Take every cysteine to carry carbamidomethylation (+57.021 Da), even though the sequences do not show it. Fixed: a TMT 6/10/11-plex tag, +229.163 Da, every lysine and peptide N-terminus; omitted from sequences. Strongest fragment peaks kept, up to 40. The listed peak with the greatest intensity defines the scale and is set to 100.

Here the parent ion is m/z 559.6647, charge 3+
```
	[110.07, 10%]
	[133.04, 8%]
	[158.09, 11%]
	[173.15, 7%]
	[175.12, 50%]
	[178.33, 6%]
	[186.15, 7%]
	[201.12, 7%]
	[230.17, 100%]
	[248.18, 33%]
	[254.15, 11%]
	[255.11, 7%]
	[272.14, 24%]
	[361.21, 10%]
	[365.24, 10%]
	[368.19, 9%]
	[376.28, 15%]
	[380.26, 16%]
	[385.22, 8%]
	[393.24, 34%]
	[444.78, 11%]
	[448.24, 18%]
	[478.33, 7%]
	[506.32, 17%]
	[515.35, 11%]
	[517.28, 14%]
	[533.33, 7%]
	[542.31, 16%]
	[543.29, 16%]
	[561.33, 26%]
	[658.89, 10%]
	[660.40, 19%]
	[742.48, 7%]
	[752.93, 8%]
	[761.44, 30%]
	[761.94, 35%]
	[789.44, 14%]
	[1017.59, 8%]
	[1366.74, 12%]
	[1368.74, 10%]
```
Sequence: MSLVEEGAVKR (prob. 99%)
Modifications: only the fixed ones; Formula: C67[13C]8H131N17[15N]2O21S; Calculated monoisotopic mass: 1675.9697 Da; Error: +1.5 ppm; Intensity explained: 47%; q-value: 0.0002; Stretches of unproven order: G7-K10
Assignments: 230.17 [whole tag], 175.12 [y1], 561.33 [b3], 660.40 [b4], 448.24 [b2], 380.26 [y5 2+], 789.44 [b5], 515.35 [y2-NH3], 158.09 [y1-NH3], 444.78 [y6 2+], 658.89 [y10 2+], 361.21 [b1], 1017.59 [y7], 533.33 [a3], 742.48 [y5-NH3]

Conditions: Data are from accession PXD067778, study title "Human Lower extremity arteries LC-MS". Sample species: Homo sapiens. Conditions of this sample: material: lower extremity artery. Proteolytic enzyme: trypsin. Mass spectrometer: TripleTOF 5600. Fragmentation method: HCD.